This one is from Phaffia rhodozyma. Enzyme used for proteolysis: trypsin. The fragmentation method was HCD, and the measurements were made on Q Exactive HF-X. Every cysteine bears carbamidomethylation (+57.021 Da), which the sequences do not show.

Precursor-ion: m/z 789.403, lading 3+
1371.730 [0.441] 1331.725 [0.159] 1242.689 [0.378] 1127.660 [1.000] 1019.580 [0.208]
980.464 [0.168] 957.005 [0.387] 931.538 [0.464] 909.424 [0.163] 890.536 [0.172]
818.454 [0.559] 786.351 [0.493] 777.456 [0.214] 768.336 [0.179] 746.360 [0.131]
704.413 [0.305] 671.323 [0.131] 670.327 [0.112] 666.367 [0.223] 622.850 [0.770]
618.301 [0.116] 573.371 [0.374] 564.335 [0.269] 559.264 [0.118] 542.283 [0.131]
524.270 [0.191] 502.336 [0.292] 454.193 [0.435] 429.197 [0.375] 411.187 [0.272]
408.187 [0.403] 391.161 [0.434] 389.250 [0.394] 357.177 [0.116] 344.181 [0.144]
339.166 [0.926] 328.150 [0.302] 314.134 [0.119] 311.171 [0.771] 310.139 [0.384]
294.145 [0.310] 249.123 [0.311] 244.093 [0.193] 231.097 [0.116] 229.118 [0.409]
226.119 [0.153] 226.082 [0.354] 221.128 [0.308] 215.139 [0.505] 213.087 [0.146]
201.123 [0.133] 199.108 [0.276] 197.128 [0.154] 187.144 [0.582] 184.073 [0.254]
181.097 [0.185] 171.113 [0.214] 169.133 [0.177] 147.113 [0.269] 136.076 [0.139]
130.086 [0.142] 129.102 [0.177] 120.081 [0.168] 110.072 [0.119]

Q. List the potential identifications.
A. [-17.0265]-QNLDPTETIEDPVLNMALK[+114.0429]K
Confidence in the match: 99%
Also possible: nothing close

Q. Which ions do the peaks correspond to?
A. 129.102 y1-H2O, 130.086 y1-NH3, 147.113 y1, 169.133 internal PV-CO, 171.113 internal PT-CO, 181.097 internal PT-H2O, 187.144 internal TI-CO, 197.128 internal PV, 199.108 internal PT, 201.123 internal LD-CO, 213.087 internal DP, 215.139 internal TI, 226.082 b2, 229.118 internal LD, 231.097 internal TE, 310.139 internal PTE-H2O, 311.171 a3, 314.134 internal DPT, 328.150 internal PTE, 339.166 b3, 344.181 internal ETI, 389.250 y2, 429.197 internal PTET, 454.193 b4, 502.336 y3, 542.283 internal PTETI, 564.335 y9 2+, 573.371 y4, 671.323 internal PTETIE, 704.413 y5, 818.454 y6, 931.538 y7, 957.005 y16 2+, 1127.660 y9, 1242.689 y10, 1371.730 y11

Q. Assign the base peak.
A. Ion: y9. m/z: 1127.660. Corresponds to the last 9 residues (PVLNMALKK), charge 1+.

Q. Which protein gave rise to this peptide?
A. Multidrug resistance-associated abc transporter (A0A0F7SL25), residues 1902 to 1921.

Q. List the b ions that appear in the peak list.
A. b2, b3 and b4.